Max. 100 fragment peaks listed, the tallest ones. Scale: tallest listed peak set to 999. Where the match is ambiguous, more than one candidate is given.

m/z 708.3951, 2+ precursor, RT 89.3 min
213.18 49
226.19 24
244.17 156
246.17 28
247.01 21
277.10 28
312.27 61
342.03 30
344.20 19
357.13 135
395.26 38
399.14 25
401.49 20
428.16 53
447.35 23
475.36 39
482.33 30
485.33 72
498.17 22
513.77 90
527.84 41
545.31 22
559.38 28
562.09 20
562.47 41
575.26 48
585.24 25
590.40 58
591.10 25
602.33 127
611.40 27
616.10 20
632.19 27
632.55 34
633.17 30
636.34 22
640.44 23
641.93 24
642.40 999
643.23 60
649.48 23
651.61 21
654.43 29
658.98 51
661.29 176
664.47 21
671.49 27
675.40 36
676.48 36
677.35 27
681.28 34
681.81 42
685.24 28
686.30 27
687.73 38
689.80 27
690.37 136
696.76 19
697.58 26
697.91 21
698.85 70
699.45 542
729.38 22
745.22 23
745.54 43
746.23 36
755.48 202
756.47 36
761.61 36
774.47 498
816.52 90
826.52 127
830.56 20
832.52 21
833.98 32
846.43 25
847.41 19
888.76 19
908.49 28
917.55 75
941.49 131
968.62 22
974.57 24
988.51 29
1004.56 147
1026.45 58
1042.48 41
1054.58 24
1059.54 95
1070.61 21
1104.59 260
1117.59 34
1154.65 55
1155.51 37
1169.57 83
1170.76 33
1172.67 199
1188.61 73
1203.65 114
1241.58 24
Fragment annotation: y2 +AR 246.17, y5 +EAV 545.31, y6 +P 642.40, y7 +L 755.48, y8 +A 826.52, y9 +D 941.49, y10 +Y 1104.59, y11 +V 1203.65, y11^2+ 602.33, b2 +LV 213.18, b3 +V 312.27, b4 +Y 475.36, b5 +D 590.40, b6 +A 661.29, b7 +L 774.47, a4 447.35, precursor-H2O^2+ 699.45, y6 isotope 643.23
Suggested sequence: LVVYDALPEAVAR - very strong
Calculated mass: 1414.7820 Da
Share of listed intensity explained: 50%
Bond coverage: 8 of 12
Protein: 3-hydroxyisobutyrate dehydrogenase (AB1Y20_018599, A0AB34JP71)
Precursor neutral mass: 1414.776 Da
Residues whose order the peaks leave open: L1-V2, E9-V11, A12-R13

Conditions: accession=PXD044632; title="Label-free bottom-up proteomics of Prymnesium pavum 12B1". The sample material stems from Prymnesium parvum. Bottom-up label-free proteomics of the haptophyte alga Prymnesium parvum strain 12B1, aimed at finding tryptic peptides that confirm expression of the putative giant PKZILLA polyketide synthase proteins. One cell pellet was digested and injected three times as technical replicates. Conditions of this sample: strain: 12B1; material: lyophilized cell pellet; extract: tryptic peptides (urea/SDS lysate). The enzyme used for digestion was trypsin. Instrument and fragmentation method: Orbitrap Fusion, CID. Fragments were measured at unit resolution, so match them within 0.5 m/z.